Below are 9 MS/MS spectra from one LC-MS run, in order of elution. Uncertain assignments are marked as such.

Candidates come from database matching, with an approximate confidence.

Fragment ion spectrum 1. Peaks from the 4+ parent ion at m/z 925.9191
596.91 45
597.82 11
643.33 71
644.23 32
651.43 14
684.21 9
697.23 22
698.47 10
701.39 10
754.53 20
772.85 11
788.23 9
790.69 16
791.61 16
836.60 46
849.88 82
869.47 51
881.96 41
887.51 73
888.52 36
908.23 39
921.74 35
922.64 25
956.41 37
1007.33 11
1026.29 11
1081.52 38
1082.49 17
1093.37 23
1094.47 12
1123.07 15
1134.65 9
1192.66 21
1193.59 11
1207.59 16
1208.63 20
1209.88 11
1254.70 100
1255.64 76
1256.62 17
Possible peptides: {"RGSNASQYDNVPGGESEHGASAEEGPERTHPHSPR selected as M+1": "toss-up"}
Annotated peaks:
596.91 45 b11++
597.82 11 none
643.33 71 none
644.23 32 none
651.43 14 y18+++
684.21 9 b7-NH3+
697.23 22 none
698.47 10 none
701.39 10 b7+
754.53 20 none
772.85 11 none
788.23 9 none
790.69 16 none
791.61 16 none
836.60 46 none
849.88 82 none
869.47 51 none
881.96 41 none
887.51 73 none
888.52 36 none
908.23 39 y17++
921.74 35 none
922.64 25 none
956.41 37 none
1007.33 11 b20++
1026.29 11 none
1081.52 38 none
1082.49 17 none
1093.37 23 b10+
1094.47 12 b10+ iso1
1123.07 15 none
1134.65 9 none
1192.66 21 b11+
1193.59 11 b11+ iso1
1207.59 16 none
1208.63 20 none
1209.88 11 none
1254.70 100 y24++
1255.64 76 none
1256.62 17 none

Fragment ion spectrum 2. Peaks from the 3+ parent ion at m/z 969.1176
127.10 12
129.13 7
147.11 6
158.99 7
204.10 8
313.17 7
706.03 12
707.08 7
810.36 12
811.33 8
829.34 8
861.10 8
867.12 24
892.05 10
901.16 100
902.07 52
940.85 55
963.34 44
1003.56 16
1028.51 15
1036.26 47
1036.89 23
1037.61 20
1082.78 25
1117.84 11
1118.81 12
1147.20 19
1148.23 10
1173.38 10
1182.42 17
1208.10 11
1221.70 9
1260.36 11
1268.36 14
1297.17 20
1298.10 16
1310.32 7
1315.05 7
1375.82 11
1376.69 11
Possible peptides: {"GPGTGGDEASAAGGSPPQPPRLEYYESEK selected as M+1": "likely", "GPGTGGDEASAAGGSPPQ[Deamidated]PPRLEYYESEK": "long shot"}
The 1 Da shift has two readings: isotope or deamidation.
Protein match: Insulin receptor substrate 2 (Irs2, P81122)
Location: 52-80
Protein's organism: Mus musculus
Annotated peaks, assuming the first:
127.10 12 a2+
129.13 7 y1-H2O+
147.11 6 y1+
158.99 7 none
204.10 8 none
313.17 7 b4+
706.03 12 y11++
707.08 7 none
810.36 12 none
811.33 8 none
829.34 8 b10+
861.10 8 none
867.12 24 y14++
892.05 10 none
901.16 100 none
902.07 52 none
940.85 55 none
963.34 44 none
1003.56 16 none
1028.51 15 b13+
1036.26 47 none
1036.89 23 none
1037.61 20 none
1082.78 25 none
1117.84 11 y21++
1118.81 12 none
1147.20 19 none
1148.23 10 none
1173.38 10 none
1182.42 17 y22++
1208.10 11 none
1221.70 9 none
1260.36 11 none
1268.36 14 y24++
1297.17 20 none
1298.10 16 none
1310.32 7 none
1315.05 7 b27++
1375.82 11 y27++
1376.69 11 none

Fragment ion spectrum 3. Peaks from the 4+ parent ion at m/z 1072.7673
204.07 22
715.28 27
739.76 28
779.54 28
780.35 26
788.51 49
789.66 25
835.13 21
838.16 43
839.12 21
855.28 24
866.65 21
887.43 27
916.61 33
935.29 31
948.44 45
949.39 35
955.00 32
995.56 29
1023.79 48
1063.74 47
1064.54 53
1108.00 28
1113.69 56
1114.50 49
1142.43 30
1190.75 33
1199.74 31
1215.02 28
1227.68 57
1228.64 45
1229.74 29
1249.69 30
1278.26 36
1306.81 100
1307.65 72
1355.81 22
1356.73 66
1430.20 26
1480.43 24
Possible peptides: {"KHQVVQDLPPANTFVGTGDTTSTGSEQYSDYSYRTNPPK selected as M+2": "toss-up"}
Annotated peaks:
204.07 22 none
715.28 27 b13++
739.76 28 none
779.54 28 b14-H2O++
780.35 26 none
788.51 49 b14++
789.66 25 none
835.13 21 none
838.16 43 b15++
839.12 21 none
855.28 24 none
866.65 21 b16++
887.43 27 none
916.61 33 none
935.29 31 none
948.44 45 b8+
949.39 35 b8+ iso1
955.00 32 none
995.56 29 none
1023.79 48 none
1063.74 47 none
1064.54 53 none
1108.00 28 none
1113.69 56 y31+++
1114.50 49 none
1142.43 30 b10+
1190.75 33 none
1199.74 31 none
1215.02 28 none
1227.68 57 y22++
1228.64 45 none
1229.74 29 none
1249.69 30 none
1278.26 36 y23++
1306.81 100 y24++
1307.65 72 none
1355.81 22 y25++
1356.73 66 none
1430.20 26 none
1480.43 24 b28++ or y27++

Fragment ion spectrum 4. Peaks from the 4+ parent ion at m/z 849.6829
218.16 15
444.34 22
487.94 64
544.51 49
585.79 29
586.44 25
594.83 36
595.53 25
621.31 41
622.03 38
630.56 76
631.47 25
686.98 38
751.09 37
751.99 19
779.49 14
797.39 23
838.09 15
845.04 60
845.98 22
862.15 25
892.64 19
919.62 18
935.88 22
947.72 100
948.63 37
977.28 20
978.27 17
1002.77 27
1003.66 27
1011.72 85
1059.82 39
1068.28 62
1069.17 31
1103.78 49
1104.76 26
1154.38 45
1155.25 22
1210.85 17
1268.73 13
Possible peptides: {"LRSFSMHDLTAIQGDEPVGHRPYQTLPEAK selected as M+2": "very likely", "LRSFSMHDLTAIQGDEPVGHRPYQ[Deamidated]TLPEAK selected as M+1": "long shot"}
The 1 Da shift has two readings: isotope or deamidation.
Matched intensity: 64%
Protein match: Receptor expression-enhancing protein 3 (Reep3, Q99KK1)
Location: 148-177
Protein's organism: Mus musculus
Order not fixed by the main ion series: L1-D8, D15-E16, P17-L26, P27-E28, A29-K30
Annotated peaks, assuming the first:
218.16 15 y2+
444.34 22 y4+
487.94 64 b8++
544.51 49 b9++
585.79 29 none
586.44 25 none
594.83 36 b10++
595.53 25 none
621.31 41 none
622.03 38 none
630.56 76 b11++
631.47 25 none
686.98 38 b12++
751.09 37 b13++
751.99 19 none
779.49 14 b14++
797.39 23 y14++
838.09 15 none
845.04 60 precursor-H2O++++
845.98 22 none
862.15 25 none
892.64 19 b16-H2O++
919.62 18 none
935.88 22 none
947.72 100 y17++
948.63 37 none
977.28 20 none
978.27 17 none
1002.77 27 y18-H2O++
1003.66 27 none
1011.72 85 y18++
1059.82 39 b28+++
1068.28 62 y19++
1069.17 31 none
1103.78 49 y20++
1104.76 26 none
1154.38 45 y21++
1155.25 22 none
1210.85 17 y22++
1268.73 13 none

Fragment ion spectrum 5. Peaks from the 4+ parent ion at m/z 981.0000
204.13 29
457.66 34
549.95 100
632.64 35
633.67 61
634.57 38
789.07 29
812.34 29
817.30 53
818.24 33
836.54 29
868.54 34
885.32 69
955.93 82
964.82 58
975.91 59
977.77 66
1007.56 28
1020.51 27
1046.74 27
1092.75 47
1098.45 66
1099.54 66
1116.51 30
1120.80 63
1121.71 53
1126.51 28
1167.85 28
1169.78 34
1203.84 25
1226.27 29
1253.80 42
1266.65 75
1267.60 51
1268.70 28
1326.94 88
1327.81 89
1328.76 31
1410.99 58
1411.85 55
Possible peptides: {"VESKEPSLHPPPSPGTPSATSVGPPAFPAPSPASATPSQR selected as M+3": "very likely"}
Matched intensity: 40%
Protein match: Taperin (Tprn, A2AI08)
Location: 285-324
Protein's organism: Mus musculus
Order not fixed by the main ion series: V1-H9, P10-V22, A26-F27, P28-A29, P30-S31, A33-R40
Annotated peaks:
204.13 29 none
457.66 34 y9++
549.95 100 y11++
632.64 35 none
633.67 61 none
634.57 38 none
789.07 29 none
812.34 29 b25+++
817.30 53 y8+
818.24 33 y8+ iso1
836.54 29 none
868.54 34 y18++
885.32 69 none
955.93 82 none
964.82 58 none
975.91 59 precursor-H2O++++
977.77 66 none
1007.56 28 b9+
1020.51 27 none
1046.74 27 none
1092.75 47 none
1098.45 66 y11+
1099.54 66 none
1116.51 30 none
1120.80 63 b23++
1121.71 53 none
1126.51 28 none
1167.85 28 none
1169.78 34 none
1203.84 25 none
1226.27 29 none
1253.80 42 none
1266.65 75 y13+
1267.60 51 y13+ iso1
1268.70 28 none
1326.94 88 b27++
1327.81 89 none
1328.76 31 none
1410.99 58 b29++
1411.85 55 none

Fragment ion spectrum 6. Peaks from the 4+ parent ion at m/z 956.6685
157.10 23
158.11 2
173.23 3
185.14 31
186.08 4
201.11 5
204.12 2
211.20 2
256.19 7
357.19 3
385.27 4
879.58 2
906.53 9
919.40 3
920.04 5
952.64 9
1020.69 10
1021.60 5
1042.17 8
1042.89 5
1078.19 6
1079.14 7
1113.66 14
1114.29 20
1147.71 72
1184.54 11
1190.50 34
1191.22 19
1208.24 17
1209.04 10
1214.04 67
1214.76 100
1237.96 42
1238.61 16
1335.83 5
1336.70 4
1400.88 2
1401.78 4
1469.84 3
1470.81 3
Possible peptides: {"LAAETSQGQHM[Oxidation]GTD[Dehydrated]ELDGLLCGETNGKDTESSGCWGK": "long shot", "LAAETSQGQHM[Oxidation]GTDE[Dehydrated]LDGLLCGETNGKDTESSGCWGK": "long shot", "LAAETS[Dehydrated]QGQHM[Oxidation]GTDELDGLLCGETNGKDTESSGCWGK": "long shot", "LAAETSQGQHM[Oxidation]GTDELD[Dehydrated]GLLCGETNGKDTESSGCWGK": "long shot"}
These differ only in where the modification sits.
Annotated peaks, assuming the first:
157.10 23 a2+
158.11 2 none
173.23 3 none
185.14 31 b2+
186.08 4 none
201.11 5 none
204.12 2 y2+
211.20 2 none
256.19 7 b3+
357.19 3 a4+
385.27 4 b4+
879.58 2 none
906.53 9 none
919.40 3 b27+++
920.04 5 none
952.64 9 none
1020.69 10 none
1021.60 5 none
1042.17 8 y30+++
1042.89 5 none
1078.19 6 none
1079.14 7 y21++
1113.66 14 b22++ or y32+++
1114.29 20 none
1147.71 72 none
1184.54 11 y34-H2O+++ or y34-NH3+++
1190.50 34 y34+++
1191.22 19 y23-H2O++
1208.24 17 none
1209.04 10 none
1214.04 67 y35+++
1214.76 100 none
1237.96 42 y36+++
1238.61 16 none
1335.83 5 none
1336.70 4 none
1400.88 2 none
1401.78 4 none
1469.84 3 none
1470.81 3 none

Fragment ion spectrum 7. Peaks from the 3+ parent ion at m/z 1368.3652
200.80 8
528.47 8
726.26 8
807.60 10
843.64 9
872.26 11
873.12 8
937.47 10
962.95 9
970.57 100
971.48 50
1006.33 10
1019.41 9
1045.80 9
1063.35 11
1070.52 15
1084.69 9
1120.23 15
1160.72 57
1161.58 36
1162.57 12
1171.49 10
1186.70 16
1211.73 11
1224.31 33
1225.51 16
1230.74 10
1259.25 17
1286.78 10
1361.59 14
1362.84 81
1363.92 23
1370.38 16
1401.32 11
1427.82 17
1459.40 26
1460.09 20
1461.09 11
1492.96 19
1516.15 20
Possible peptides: {"VTITLTDVNDNPPKFPQSVYQMSVSEAAVPGEEVGRVK selected as M+1": "likely", "VTITLTDVNDNPPKFPQSVYQ[Deamidated]MSVSEAAVPGEEVGRVK": "long shot"}
The 1 Da shift has two readings: isotope or deamidation.
Protein match: Cadherin-11 (Cdh11, P55288)
Location: 254-291
Protein's organism: Mus musculus
Annotated peaks, assuming the first:
200.80 8 none
528.47 8 b5+
726.26 8 none
807.60 10 y16++
843.64 9 b8+
872.26 11 none
873.12 8 none
937.47 10 none
962.95 9 none
970.57 100 y9+
971.48 50 y9+ iso1
1006.33 10 none
1019.41 9 none
1045.80 9 none
1063.35 11 none
1070.52 15 none
1084.69 9 none
1120.23 15 none
1160.72 57 none
1161.58 36 none
1162.57 12 none
1171.49 10 none
1186.70 16 b11+
1211.73 11 y12+
1224.31 33 y23++
1225.51 16 none
1230.74 10 none
1259.25 17 none
1286.78 10 none
1361.59 14 y25++
1362.84 81 none
1363.92 23 none
1370.38 16 none
1401.32 11 y26-H2O++
1427.82 17 y14+
1459.40 26 none
1460.09 20 none
1461.09 11 none
1492.96 19 none
1516.15 20 y28++

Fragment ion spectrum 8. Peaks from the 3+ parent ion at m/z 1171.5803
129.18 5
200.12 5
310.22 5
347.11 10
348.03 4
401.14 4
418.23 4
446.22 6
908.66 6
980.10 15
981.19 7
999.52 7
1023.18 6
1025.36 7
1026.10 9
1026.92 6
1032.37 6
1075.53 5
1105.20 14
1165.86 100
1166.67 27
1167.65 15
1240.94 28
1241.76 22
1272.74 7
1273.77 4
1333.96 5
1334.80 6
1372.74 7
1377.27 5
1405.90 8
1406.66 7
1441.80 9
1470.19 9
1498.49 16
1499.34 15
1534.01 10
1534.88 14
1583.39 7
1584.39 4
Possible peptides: {"QAFVAGGAGSGEPPHVPHHISDVLSDITYYVYK selected as M+1": "very likely"}
Matched intensity: 36%
Protein match: WD repeat-containing protein 81 (Wdr81, Q5ND34)
Location: 420-452
Protein's organism: Mus musculus
Order not fixed by the main ion series: Q1-A2, G7-A8, G11-E12, P13-V16, P17-V31, Y32-K33
Annotated peaks:
129.18 5 y1-H2O+
200.12 5 b2+
310.22 5 y2+
347.11 10 b3+
348.03 4 none
401.14 4 none
418.23 4 a4+
446.22 6 b4+
908.66 6 none
980.10 15 none
981.19 7 none
999.52 7 y28+++
1023.18 6 y29+++
1025.36 7 y17++
1026.10 9 none
1026.92 6 none
1032.37 6 b12+
1075.53 5 none
1105.20 14 y31+++
1165.86 100 none
1166.67 27 none
1167.65 15 none
1240.94 28 y21++
1241.76 22 none
1272.74 7 none
1273.77 4 none
1333.96 5 y23++
1334.80 6 none
1372.74 7 none
1377.27 5 y24++
1405.90 8 y25++
1406.66 7 none
1441.80 9 none
1470.19 9 y27++
1498.49 16 y28++
1499.34 15 none
1534.01 10 y29++
1534.88 14 none
1583.39 7 y30++
1584.39 4 none

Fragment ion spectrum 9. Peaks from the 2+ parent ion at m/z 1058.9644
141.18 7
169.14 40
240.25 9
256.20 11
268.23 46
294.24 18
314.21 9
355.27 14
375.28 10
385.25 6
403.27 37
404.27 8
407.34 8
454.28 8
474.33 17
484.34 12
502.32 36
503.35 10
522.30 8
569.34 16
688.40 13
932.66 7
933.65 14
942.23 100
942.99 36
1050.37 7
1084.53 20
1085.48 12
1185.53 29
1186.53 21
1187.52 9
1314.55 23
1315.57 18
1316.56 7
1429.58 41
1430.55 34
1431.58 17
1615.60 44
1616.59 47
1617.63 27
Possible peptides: {"FSPAVWDETCNCM[Oxidation]LD[Dehydrated]IFK": "toss-up", "FSPAVWDET[Dehydrated]CNCM[Oxidation]LDIFK": "long shot", "FSPAVWDE[Dehydrated]TCNCM[Oxidation]LDIFK": "long shot", "FSPAVWD[Dehydrated]ETCNCM[Oxidation]LDIFK": "long shot"}
These differ only in where the modification sits.
Annotated peaks, assuming the first:
141.18 7 none
169.14 40 none
240.25 9 none
256.20 11 none
268.23 46 none
294.24 18 y2+
314.21 9 b3-H2O+
355.27 14 none
375.28 10 a4+
385.25 6 b4-H2O+
403.27 37 b4+
404.27 8 b4+ iso1
407.34 8 y3+
454.28 8 none
474.33 17 a5+
484.34 12 b5-H2O+
502.32 36 b5+
503.35 10 b5+ iso1
522.30 8 none
569.34 16 none
688.40 13 b6+
932.66 7 b8+
933.65 14 none
942.23 100 y16++
942.99 36 none
1050.37 7 none
1084.53 20 y9+
1085.48 12 y9+ iso1
1185.53 29 y10+
1186.53 21 y10+ iso1
1187.52 9 none
1314.55 23 y11+
1315.57 18 y11+ iso1
1316.56 7 none
1429.58 41 y12+
1430.55 34 y12+ iso1
1431.58 17 none
1615.60 44 y13+
1616.59 47 y13+ iso1
1617.63 27 none

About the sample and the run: In terms of species, the sample is from Mus musculus. Experimental condition: strain: Swiss; material: brain synaptic membrane fraction; time: postnatal day 15. The protease here was trypsin. Spectra from Orbitrap Fusion, fragmentation method HCD. Fragment tolerance: 0.5 m/z.